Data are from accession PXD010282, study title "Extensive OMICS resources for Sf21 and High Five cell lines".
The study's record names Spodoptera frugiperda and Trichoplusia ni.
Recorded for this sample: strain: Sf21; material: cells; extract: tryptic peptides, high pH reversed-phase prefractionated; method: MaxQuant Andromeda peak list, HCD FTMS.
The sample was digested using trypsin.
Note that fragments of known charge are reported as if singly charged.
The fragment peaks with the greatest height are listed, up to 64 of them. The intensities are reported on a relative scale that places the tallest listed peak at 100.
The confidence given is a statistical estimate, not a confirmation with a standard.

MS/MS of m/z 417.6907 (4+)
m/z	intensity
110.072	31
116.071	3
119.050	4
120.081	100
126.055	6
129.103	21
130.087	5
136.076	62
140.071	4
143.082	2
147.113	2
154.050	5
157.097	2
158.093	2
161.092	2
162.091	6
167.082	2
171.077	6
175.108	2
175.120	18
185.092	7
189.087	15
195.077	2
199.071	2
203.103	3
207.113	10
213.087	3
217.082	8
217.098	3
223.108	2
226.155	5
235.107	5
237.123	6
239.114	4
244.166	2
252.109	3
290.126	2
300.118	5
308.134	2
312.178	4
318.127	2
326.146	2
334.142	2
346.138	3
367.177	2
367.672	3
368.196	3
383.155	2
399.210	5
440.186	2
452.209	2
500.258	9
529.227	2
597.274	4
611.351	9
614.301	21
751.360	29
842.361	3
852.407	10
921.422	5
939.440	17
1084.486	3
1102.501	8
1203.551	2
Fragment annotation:
| m/z | ion |
|---|---|
| 175.120 | y1+ +R |
| 312.178 | y2+ +H |
| 399.210 | y3+ +S |
| 500.258 | y4+ +T |
| 614.301 | y5+ +N |
| 751.360 | y6+ +H |
| 852.407 | y7+ +T |
| 939.440 | y8+ +S |
| 1102.501 | y9+ +Y |
| 1203.551 | y10+ +T |
| 235.107 | b2+ +FS |
| 158.093 | y1-NH3+ |
| 597.274 | y5-NH3+ |
| 367.177 | y6-H2O++ |
| 367.672 | y6-NH3++ |
| 921.422 | y8-H2O+ |
| 1084.486 | y9-H2O+ |
| 217.098 | b2-H2O+ |
| 346.138 | b3-H2O+ |
| 207.113 | a2+ |
| 161.092 | ST-CO internal |
| 171.077 | ST-H2O internal |
| 175.108 | TT-CO internal |
| 185.092 | TT-H2O internal |
| 189.087 | ST internal |
| 199.071 | SE-H2O internal |
| 203.103 | TT internal |
| 217.082 | SE internal |
| 239.114 | TH internal |
| 252.109 | HN internal |
| 300.118 | SET-H2O internal |
| 308.134 | STH-H2O internal |
| 318.127 | SET internal |
| 326.146 | STH internal |
| 440.186 | STHN internal |
| 110.072 | imm H |
| 120.081 | imm F |
| 136.076 | imm Y |
Proposed peptide: FSETTYSTHNTSHR (0.99)
Mods: none | Formula: C70H102N22O26 | Calculated monoisotopic mass: 1666.7336 Da | Explained intensity: 80% | Bonds covered: 11 of 13 | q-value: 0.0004 | Order taken from the database: F1-S2, E3-T4